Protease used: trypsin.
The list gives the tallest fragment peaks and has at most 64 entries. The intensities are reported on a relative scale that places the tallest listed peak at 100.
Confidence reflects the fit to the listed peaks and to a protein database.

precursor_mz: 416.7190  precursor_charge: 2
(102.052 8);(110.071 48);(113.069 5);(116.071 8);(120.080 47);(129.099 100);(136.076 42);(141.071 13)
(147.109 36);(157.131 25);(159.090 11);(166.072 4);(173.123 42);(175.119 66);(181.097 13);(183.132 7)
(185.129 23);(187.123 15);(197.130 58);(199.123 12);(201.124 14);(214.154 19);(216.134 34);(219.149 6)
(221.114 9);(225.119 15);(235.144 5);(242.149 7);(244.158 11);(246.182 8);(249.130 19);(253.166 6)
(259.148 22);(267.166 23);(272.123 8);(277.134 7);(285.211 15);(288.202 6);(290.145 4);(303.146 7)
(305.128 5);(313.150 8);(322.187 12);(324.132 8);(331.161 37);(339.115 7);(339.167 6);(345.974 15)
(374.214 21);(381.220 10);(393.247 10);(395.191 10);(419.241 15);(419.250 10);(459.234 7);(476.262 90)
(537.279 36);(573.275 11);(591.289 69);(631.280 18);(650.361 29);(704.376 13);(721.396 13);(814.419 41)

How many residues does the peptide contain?
7 residues in total.

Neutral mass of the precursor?
First m/z − 1.00728, then × 2: 831.423 Da.

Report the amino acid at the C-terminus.
R, that is, arginine.

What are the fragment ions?
175.119 → y1 +R
322.187 → y2 +F
419.241 → y3 +P
476.262 → y4 +G
591.289 → y5 +D
704.376 → y6 +L
242.149 → b2 +QL
459.234 → y4-NH3
573.275 → y5-H2O
339.167 → b3-H2O
214.154 → a2
120.080 → F immonium

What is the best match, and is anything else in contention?
#1 QLDGPFR (99%)

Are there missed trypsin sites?
None present.